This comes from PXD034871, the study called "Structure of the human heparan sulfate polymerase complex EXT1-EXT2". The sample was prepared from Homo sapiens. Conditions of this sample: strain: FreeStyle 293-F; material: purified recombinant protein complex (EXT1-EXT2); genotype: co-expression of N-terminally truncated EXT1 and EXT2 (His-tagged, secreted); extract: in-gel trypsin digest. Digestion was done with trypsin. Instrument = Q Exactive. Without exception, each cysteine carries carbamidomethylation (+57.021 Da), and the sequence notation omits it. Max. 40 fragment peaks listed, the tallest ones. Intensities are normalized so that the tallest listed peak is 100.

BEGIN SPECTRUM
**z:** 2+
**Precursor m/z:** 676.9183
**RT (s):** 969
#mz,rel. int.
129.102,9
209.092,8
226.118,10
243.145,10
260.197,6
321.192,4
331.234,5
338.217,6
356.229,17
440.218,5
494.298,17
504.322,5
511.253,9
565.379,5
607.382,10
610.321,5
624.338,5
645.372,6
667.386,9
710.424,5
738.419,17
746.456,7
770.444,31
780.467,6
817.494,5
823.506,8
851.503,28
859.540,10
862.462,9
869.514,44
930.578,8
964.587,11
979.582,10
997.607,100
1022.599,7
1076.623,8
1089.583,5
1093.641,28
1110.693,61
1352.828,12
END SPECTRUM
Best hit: NKIKVYIYALK (secure)
PTMs: none | Chemical formula: C66H109N15O15 | Calculated monoisotopic mass: 1351.8228 Da | Matched intensity: 73% | Bond coverage: 8 of 10 | Taxon: Homo sapiens | Measured neutral mass: 1351.822 Da
Annotated peaks:
mz,ion
129.10,y1-H2O
226.12,b2-NH3
243.15,b2
260.20,y2
331.23,y3
338.22,b3-H2O
356.23,b3
440.22,YIY internal
494.30,y4
511.25,YIYA internal
565.38,b5-H2O
607.38,y5
746.46,b6
770.44,y6
859.54,b7
869.51,y7
997.61,y8
1022.60,b8
1076.62,b9-NH3
1093.64,b9
1110.69,y9
1352.83,parent